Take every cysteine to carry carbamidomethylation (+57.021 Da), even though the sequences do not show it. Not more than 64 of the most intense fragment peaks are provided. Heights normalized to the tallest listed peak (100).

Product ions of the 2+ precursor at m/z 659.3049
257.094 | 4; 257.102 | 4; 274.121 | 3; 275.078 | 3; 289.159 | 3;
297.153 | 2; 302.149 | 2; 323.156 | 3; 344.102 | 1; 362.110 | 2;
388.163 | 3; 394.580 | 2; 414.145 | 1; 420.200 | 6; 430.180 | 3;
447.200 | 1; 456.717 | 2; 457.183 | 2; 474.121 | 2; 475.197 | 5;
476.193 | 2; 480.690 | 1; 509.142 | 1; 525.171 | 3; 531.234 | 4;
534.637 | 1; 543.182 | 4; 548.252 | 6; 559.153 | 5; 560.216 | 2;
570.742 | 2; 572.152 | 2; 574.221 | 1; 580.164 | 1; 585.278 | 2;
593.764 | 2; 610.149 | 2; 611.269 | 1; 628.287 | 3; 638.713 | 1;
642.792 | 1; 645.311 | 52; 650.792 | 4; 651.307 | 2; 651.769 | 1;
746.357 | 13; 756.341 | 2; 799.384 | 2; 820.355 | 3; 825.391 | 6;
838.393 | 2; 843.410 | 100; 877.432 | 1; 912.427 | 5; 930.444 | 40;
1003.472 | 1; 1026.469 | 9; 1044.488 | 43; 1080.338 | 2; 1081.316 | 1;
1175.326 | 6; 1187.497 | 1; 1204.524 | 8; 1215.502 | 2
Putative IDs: {"LCNSPTPQMGGR": "very high"}
PTMs: only the fixed ones; Calculated mass: 1316.5965 Da; Share of listed intensity explained: 81%; Bonds covered: 9 of 11
Fragment annotation: 843.41 [y8+], 645.31 [y6+], 1044.49 [y10+], 930.44 [y9+], 746.36 [y7+], 1026.47 [y10-H2O+], 1204.52 [y11+], 825.39 [y8-H2O+], 548.25 [y5+], 420.20 [y4+], 475.20 [b4+], 912.43 [y9-H2O+], 650.79 [p-NH3++], 531.23 [y5-NH3+], 274.12 [b2+], 388.16 [b3+], 289.16 [y3+], 323.16 [y6++], 628.29 [y6-NH3+], 275.08 [internal CN], 456.72 [y9-H2O++], 362.11 [internal CNS], 593.76 [y11-H2O++], 457.18 [b4-H2O+], 1187.50 [y11-NH3+], 344.10 [internal CNS-H2O], 447.20 [a4+]

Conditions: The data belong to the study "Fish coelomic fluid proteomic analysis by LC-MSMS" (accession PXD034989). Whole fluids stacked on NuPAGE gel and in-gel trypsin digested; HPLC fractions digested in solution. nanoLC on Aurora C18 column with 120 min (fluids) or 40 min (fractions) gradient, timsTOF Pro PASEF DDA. The proteins underwent trypsin digestion. For these measurements the instrument was timsTOF Pro.